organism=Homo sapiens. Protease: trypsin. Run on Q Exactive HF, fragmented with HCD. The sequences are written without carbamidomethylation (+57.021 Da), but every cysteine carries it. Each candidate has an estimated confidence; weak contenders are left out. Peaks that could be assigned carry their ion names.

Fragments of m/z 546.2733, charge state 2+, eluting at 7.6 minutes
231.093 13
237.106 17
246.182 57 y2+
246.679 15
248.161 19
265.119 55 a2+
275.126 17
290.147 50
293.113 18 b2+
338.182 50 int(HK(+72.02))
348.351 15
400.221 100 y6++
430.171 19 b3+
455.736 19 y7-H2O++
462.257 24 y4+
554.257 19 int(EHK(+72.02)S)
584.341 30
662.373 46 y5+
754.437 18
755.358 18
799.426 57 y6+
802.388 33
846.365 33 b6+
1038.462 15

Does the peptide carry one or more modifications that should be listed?
Yes; lactylation on K4.

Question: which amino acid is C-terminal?
Lysine, written K.

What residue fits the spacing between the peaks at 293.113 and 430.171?
The residue matching the gap of 137.058 is histidine (H), residue mass 137.059.

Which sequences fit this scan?
YEHK(+72.02)SEVK, 0.90

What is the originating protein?
Nucleolar protein 58 (NOP58, Q9Y2X3), residues 419 to 426.

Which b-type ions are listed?
b2, b3 and b6.

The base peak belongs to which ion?
Ion: y6++. m/z: 400.221. Corresponds to the last 6 residues (HKSEVK), charge 2+.